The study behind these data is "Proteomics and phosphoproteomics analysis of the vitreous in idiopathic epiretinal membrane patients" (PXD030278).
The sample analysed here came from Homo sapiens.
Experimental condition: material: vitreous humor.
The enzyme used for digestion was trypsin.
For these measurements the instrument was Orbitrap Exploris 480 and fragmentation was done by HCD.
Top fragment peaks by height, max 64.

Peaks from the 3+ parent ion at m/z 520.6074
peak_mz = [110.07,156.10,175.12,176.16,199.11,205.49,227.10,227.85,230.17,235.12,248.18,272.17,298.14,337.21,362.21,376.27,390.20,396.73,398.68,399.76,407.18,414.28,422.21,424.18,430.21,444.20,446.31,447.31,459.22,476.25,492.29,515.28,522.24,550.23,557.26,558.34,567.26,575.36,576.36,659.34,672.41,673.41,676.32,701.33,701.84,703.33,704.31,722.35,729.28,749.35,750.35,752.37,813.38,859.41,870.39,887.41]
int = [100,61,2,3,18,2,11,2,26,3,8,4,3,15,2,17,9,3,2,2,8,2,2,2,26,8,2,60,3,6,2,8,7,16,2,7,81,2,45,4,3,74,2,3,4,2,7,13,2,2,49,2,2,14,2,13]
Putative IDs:
1. (tmt)-C(cam)C(cam)K(lac)HPEAK(tmt) [0.75]
2. something else [0.25]
Observed mass: 1558.800 Da
Identified fragments: 376.27 y1 +K(tmt) | 447.31 y2 +A | 576.36 y3 +E | 673.41 y4 +P | 337.21 y4++ | 390.20 b1 +(tmt)-C(cam) | 550.23 b2 +C(cam) | 750.35 b3 +K(lac) | 887.41 b4 +H | 444.20 b4++ | 557.26 b6++ +PE | 558.34 y3-H2O | 396.73 y5-H2O++ | 362.21 a1 | 522.24 a2 | 722.35 a3 | 859.41 a4 | 199.11 int. PE-CO | 227.10 int. PE | 235.12 int. HP | 298.14 int. PEA | 110.07 imm(H) | 230.17 cleaved tag